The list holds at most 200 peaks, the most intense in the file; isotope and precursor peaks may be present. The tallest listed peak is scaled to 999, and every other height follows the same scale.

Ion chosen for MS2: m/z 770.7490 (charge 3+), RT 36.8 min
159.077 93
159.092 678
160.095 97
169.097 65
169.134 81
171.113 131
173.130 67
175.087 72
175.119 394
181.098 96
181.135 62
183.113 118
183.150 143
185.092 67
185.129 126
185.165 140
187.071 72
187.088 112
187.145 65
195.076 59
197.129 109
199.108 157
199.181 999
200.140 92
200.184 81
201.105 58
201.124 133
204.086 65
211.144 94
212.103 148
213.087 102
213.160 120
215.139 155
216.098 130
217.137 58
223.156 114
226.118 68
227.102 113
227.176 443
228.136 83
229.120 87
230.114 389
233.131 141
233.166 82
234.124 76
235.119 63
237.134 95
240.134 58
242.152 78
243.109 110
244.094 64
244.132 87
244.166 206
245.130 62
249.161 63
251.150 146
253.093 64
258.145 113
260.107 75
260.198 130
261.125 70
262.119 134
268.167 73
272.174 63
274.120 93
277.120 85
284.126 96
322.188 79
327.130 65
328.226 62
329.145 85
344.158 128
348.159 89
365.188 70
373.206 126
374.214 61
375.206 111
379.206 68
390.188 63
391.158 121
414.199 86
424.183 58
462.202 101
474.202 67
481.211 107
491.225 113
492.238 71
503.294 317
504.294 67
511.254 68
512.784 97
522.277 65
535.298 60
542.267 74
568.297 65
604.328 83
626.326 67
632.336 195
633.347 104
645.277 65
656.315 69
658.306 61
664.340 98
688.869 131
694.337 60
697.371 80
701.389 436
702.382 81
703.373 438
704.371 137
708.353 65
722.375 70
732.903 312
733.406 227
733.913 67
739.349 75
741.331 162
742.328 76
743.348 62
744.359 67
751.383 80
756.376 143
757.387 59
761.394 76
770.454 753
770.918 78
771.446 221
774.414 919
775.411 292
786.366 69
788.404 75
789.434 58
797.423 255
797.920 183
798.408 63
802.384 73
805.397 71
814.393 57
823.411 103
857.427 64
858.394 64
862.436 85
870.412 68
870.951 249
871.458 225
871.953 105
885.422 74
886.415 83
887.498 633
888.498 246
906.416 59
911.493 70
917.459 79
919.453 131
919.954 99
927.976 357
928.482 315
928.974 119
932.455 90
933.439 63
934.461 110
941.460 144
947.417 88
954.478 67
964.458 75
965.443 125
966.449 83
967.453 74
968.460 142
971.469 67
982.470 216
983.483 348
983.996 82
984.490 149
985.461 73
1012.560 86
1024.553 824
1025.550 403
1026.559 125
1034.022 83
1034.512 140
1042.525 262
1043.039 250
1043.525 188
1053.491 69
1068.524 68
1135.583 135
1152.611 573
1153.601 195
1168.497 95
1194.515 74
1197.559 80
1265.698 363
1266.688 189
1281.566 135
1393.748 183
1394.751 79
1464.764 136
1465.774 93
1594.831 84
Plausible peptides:
1. IITQNFEAQLQHLAAETQVR	0.99
Chemical formula: C101H164N30O32; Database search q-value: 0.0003; From protein: Phorbol esters/diacylglycerol binding domain protein (M513_07075, A0A085M4E7); Residues whose order the peaks leave open: T17-V19
Ions assigned:
m/z 175.119: y(1) +R
m/z 503.294: y(4) +TQV
m/z 632.336: y(5) +E
m/z 703.373: y(6) +A
m/z 774.414: y(7) +A
m/z 887.498: y(8) +L
m/z 1024.553: y(9) +H
m/z 512.784: y(9)²⁺
m/z 1152.611: y(10) +Q
m/z 1265.698: y(11) +L
m/z 633.347: y(11)²⁺
m/z 1393.748: y(12) +Q
m/z 697.371: y(12)²⁺
m/z 1464.764: y(13) +A
m/z 732.903: y(13)²⁺
m/z 797.423: y(14)²⁺ +E
m/z 870.951: y(15)²⁺ +F
m/z 927.976: y(16)²⁺ +N
m/z 1042.525: y(18)²⁺ +TQ
m/z 227.176: b(2) +II
m/z 328.226: b(3) +T
m/z 917.459: b(8)
m/z 1135.583: y(10)-NH3
m/z 568.297: y(10)-NH3²⁺
m/z 688.869: y(12)-NH3²⁺
m/z 788.404: y(14)-H2O²⁺
m/z 862.436: y(15)-NH3²⁺
m/z 919.453: y(16)-NH3²⁺
m/z 983.483: y(17)-NH3²⁺
m/z 1034.022: y(18)-NH3²⁺
m/z 199.181: a(2)
m/z 185.129: int. LA
m/z 187.145: int. IT-CO
m/z 197.129: int. IT-H2O
m/z 200.140: int. QV-CO
m/z 212.103: int. TQ-H2O
m/z 215.139: int. IT
m/z 223.156: int. HL-CO
m/z 228.136: int. QV
m/z 230.114: int. TQ
m/z 234.124: int. NF-CO
m/z 243.109: int. QN
m/z 251.150: int. HL
m/z 262.119: int. NF
m/z 277.120: int. FE
m/z 322.188: int. HLA
m/z 329.145: int. EAQ
m/z 344.158: int. TQN
m/z 379.206: int. LQH
m/z 391.158: int. NFE
m/z 491.225: int. TQNF
m/z 200.184: a(2) M+1
m/z 504.294: y(4) M+1
m/z 704.371: y(6) M+1
m/z 733.406: y(13)²⁺ M+1
m/z 733.913: y(13)²⁺ M+2
m/z 775.411: y(7) M+1
m/z 797.920: y(14)²⁺ M+1
m/z 871.458: y(15)²⁺ M+1
m/z 871.953: y(15)²⁺ M+2
m/z 888.498: y(8) M+1
m/z 919.954: y(16)-NH3²⁺ M+1
m/z 928.482: y(16)²⁺ M+1
m/z 1025.550: y(9) M+1
m/z 1026.559: y(9) M+2
m/z 1394.751: y(12) M+1
m/z 1465.774: y(13) M+1

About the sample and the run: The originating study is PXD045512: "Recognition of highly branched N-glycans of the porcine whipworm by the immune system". The sample originates from Trichuris suis. The study characterises N-glycans of the porcine whipworm Trichuris suis and tests their recognition by lectins, C-reactive protein and infected pig sera using a natural glycan microarray. The deposited LC-MS/MS run is a proteomic identification of a selected SDS-PAGE gel band from worm material. The proteins underwent trypsin digestion. What were the spectra measured on? Q Exactive.